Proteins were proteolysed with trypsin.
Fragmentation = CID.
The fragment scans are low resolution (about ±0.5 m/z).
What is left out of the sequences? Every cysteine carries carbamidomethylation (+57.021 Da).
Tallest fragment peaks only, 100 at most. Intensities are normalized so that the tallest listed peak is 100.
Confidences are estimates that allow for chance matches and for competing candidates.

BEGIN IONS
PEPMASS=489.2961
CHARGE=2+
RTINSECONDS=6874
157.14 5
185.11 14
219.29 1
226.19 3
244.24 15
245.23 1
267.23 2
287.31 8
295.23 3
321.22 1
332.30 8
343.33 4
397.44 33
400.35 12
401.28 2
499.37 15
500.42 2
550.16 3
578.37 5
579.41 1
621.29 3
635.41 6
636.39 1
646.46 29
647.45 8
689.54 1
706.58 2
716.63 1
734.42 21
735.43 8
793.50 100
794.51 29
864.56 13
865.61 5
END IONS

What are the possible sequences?
- IAFFVGVPK (99%)

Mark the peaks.
793.50 -> y7, 397.44 -> y7^2+, 794.51 -> y7 iso1, 646.46 -> y6, 734.42 -> b7, 499.37 -> y5, 244.24 -> y2, 185.11 -> b2, 864.56 -> y8, 400.35 -> y4, 332.30 -> b3, 735.43 -> b7 iso1, 647.45 -> y6 iso1, 635.41 -> b6, 157.14 -> a2, 578.37 -> b5, 865.61 -> y8 iso1, 343.33 -> y3, 226.19 -> y2-18, 500.42 -> y5 iso1, 706.58 -> a7, 401.28 -> y4 iso1, 579.41 -> b5 iso1, 636.39 -> b6 iso1